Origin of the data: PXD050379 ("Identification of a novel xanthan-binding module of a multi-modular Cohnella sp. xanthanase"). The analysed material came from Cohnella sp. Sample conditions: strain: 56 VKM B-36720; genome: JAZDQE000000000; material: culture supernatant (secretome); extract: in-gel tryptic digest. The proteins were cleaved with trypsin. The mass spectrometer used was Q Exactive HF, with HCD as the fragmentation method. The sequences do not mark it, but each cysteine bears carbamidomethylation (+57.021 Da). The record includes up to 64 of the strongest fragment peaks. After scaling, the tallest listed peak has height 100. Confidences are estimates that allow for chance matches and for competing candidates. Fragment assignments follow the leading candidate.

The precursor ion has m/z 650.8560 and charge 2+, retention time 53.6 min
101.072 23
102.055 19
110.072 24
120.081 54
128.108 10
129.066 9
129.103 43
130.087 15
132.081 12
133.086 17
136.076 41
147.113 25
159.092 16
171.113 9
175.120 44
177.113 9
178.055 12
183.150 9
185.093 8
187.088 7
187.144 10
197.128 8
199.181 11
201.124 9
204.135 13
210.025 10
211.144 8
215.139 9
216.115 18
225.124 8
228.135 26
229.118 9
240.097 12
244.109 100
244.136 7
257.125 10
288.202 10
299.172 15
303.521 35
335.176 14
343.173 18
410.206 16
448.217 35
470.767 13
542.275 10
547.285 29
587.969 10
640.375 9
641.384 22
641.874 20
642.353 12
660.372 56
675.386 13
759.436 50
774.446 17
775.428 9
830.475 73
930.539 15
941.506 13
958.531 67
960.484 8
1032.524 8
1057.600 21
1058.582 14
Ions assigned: 101.072: Imm-Q; 159.092: Imm-W; 171.113: int(AV); 175.120: y(1); 216.115: a(2); 228.135: int(VQ); 244.109: b(2); 299.172: int(VQA); 343.173: b(3); 448.217: y(4); 470.767: y(9)-H2O^2; 542.275: b(5); 547.285: y(5); 660.372: y(6); 759.436: y(7); 830.475: y(8); 941.506: y(9)-NH3; 958.531: y(9); 1057.600: y(10)
Peptide candidates:
1. GWVQAVIVGTDR, 0.99
Mods: none | Formula: C58H93N17O17 | Precursor mass error: +3.0 ppm | Bond coverage: 8 of 11 | Protein: Methylthioribose-1-phosphate isomerase (mtnA, A0ABT6TD75)